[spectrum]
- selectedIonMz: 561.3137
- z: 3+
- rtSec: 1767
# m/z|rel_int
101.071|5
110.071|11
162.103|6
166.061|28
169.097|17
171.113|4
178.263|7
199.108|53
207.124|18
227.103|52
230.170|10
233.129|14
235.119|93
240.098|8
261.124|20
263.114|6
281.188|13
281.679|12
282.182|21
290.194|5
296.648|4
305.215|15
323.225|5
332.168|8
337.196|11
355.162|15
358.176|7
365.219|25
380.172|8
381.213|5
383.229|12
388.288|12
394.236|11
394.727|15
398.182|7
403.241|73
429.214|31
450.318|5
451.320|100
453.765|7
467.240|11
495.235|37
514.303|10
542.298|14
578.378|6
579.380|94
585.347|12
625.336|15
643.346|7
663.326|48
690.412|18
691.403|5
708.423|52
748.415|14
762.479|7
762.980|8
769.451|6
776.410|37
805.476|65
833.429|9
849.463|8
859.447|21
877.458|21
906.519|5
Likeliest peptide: PHPYPALTPEQK[+304.2071]
Match confidence: firm
Formula: C72[13C]7H121N17[15N]2O21
Theoretical neutral mass: 1680.9160 Da
Precursor mass error: +1.9 ppm
Bond coverage: 9 of 11
Source protein: Fructose-bisphosphate aldolase A (Aldoa, P05064)
Position in protein: 2-13
Organism: Mus musculus
Order not fixed by the main ion series: P1-H2, P3-Y4
Ions assigned: 101.071 is Imm-Q, 110.071 is Imm-H, 169.097 is internal PA, 171.113 is internal TP-CO, 199.108 is internal TP, 207.124 is a2, 227.103 is internal PE, 233.129 is internal PY-CO, 235.119 is b2, 261.124 is internal PY, 281.679 is y2-NH3 2+, 282.182 is internal PAL, 290.194 is y2 2+, 296.648 is b5 2+, 305.215 is cleaved tag, 355.162 is internal PEQ, 358.176 is internal PYP, 383.229 is internal PALT, 394.236 is y4-H2O 2+, 394.727 is y4-NH3 2+, 398.182 is internal HPY, 403.241 is y4 2+, 429.214 is internal PYPA, 451.320 is y1, 453.765 is y5 2+, 467.240 is a4, 495.235 is b4, 542.298 is internal PYPAL, 579.380 is y2, 585.347 is y8-H2O 2+, 643.346 is internal PYPALT, 663.326 is b6, 690.412 is y3-H2O, 708.423 is y3, 748.415 is a7, 776.410 is b7, 805.476 is y4, 849.463 is a8, 859.447 is b8-H2O, 877.458 is b8, 906.519 is y5

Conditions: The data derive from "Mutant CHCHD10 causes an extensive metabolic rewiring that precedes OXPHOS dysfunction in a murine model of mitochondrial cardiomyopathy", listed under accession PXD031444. Biological source: Mus musculus. Experimental condition: material: heart. The digest was prepared with trypsin. Spectra were acquired by HCD fragmentation; the instrument was Orbitrap Fusion Lumos.